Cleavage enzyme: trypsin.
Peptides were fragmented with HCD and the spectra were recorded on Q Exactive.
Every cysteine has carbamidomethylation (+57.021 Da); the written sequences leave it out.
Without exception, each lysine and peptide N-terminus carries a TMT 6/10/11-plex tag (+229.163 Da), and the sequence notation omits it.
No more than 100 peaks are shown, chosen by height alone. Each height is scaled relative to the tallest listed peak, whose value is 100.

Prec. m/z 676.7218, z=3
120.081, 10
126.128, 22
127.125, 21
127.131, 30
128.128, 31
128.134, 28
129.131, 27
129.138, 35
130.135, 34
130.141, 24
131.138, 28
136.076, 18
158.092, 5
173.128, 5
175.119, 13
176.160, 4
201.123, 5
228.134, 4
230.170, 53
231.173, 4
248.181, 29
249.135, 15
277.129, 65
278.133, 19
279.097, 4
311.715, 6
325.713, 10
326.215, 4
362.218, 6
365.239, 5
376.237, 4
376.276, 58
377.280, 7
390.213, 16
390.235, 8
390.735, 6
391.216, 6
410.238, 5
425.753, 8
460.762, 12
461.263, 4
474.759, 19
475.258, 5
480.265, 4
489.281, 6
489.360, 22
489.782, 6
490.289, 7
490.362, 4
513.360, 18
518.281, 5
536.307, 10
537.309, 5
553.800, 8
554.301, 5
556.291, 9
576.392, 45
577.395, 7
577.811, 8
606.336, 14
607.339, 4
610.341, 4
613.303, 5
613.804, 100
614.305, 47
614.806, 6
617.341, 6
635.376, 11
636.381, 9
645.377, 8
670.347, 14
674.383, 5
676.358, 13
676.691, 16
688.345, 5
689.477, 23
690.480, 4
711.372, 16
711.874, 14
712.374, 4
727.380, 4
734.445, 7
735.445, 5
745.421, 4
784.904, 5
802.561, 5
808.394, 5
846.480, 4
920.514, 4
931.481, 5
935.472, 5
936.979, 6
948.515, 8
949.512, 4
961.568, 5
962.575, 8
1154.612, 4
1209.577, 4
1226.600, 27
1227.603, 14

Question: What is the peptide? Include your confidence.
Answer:
  RFSAAGEYDILSIK, probability 99%

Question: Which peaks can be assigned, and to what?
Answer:
613.80,b9++
376.28,y1+
230.17,whole tag
614.31,b9++ isotope
576.39,y3+
129.14,tag reporter
130.14,tag reporter
128.13,tag reporter
127.13,tag reporter
128.13,tag reporter
131.14,tag reporter
129.13,tag reporter
1226.60,b9+
130.14,tag reporter
689.48,y4+
126.13,tag reporter
489.36,y2+
127.13,tag reporter
474.76,b7++
136.08,Imm-Y
1227.60,b9+ isotope
670.35,b10++
120.08,Imm-F
556.29,b8++
948.52,b7+
577.40,y3+ isotope
377.28,y1+ isotope
614.81,b9++ 2nd isotope
931.48,b7-NH3+
201.12,int LS
674.38,b4-NH3+
410.24,b6++
802.56,y5+
475.26,b7++ isotope
173.13,int LS-CO
745.42,b5-NH3+
231.17,whole tag isotope
1209.58,b9-NH3+
920.51,a7+
690.48,y4+ isotope
949.51,b7+ isotope
279.10,int YD
490.36,y2+ isotope

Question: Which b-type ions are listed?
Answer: b6, b7, b8, b9 and b10.

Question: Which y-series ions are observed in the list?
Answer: y1, y2, y3, y4 and y5.

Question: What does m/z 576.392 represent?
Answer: Ion y3+ is the peak at m/z 576.392: the last 3 residues (SIK), charge 1+.